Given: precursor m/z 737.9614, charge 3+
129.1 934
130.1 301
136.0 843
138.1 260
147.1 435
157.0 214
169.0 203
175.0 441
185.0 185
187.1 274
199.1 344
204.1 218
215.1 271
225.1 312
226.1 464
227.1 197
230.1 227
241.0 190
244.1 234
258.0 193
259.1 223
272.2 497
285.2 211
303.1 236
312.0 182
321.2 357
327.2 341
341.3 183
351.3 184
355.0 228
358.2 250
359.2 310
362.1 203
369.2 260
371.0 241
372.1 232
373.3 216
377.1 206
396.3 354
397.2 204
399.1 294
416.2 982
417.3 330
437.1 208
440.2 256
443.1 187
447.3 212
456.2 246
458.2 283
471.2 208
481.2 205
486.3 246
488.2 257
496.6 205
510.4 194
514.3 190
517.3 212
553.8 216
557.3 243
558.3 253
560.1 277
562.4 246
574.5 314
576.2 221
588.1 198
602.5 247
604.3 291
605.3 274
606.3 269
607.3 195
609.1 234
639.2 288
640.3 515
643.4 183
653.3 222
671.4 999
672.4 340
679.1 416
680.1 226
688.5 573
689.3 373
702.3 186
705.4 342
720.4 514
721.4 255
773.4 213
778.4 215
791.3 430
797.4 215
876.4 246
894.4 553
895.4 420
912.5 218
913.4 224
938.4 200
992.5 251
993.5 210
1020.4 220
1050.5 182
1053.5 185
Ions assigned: 147.1 (y1), 321.2 (y3), 458.2 (y4), 720.4 (y6), 791.3 (y7), 396.3 (y7^2+), 938.4 (y8), 1053.5 (y9), 894.4 (y16^2+), 244.1 (b2), 129.1 (y1-H2O), 440.2 (y4-H2O), 773.4 (y7-H2O), 226.1 (b2-H2O), 327.2 (b3-H3PO4), 702.3 (y6-H2O or b12-H2O^2+), 705.4 (precursor-H3PO4^3+), 721.4 (y6 isotope)
Possible peptides:
1) ENT(+79.97)SSTKSEDDFADFHSSK: more likely than not, 70%
2) ENTS(+79.97)STKSEDDFADFHSSK: less likely, 10%
3) ENTSS(+79.97)TKSEDDFADFHSSK: less likely, 10%
Same sequence; the site is what is uncertain.
Source protein: Synergin gamma (Synrg, Q5SV85)
Protein's organism: Mus musculus
Neutral mass: 2210.862 Da

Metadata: The specimen is from Mus musculus. The mass spectrometer used for acquisition was Orbitrap Fusion Lumos. Expect fragment mass errors of up to 0.5 m/z.